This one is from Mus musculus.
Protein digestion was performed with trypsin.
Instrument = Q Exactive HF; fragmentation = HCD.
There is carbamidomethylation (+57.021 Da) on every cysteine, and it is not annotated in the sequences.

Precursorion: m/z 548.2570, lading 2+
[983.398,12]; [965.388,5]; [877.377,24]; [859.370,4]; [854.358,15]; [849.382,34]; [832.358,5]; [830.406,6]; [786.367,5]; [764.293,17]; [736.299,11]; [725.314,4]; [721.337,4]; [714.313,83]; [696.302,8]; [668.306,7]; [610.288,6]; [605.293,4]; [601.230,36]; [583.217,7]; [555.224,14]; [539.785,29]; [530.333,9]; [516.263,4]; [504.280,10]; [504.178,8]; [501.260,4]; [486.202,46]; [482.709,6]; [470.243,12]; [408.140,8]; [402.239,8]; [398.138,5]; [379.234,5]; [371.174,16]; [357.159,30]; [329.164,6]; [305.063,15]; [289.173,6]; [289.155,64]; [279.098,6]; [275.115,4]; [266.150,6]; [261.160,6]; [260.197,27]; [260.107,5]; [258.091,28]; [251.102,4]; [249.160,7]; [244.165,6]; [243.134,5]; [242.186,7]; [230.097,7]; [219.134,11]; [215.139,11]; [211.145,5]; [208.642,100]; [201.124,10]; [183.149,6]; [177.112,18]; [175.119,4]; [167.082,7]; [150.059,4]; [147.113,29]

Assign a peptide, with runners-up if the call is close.
1. LPCVEDYLS - confident, 98%

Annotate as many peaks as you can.
183.149 (a2), 201.124 (y2-18), 211.145 (b2), 219.134 (y2), 371.174 (b3), 470.243 (b4), 696.302 (b6-18), 714.313 (b6), 849.382 (a7), 859.370 (b7-18), 877.377 (b7)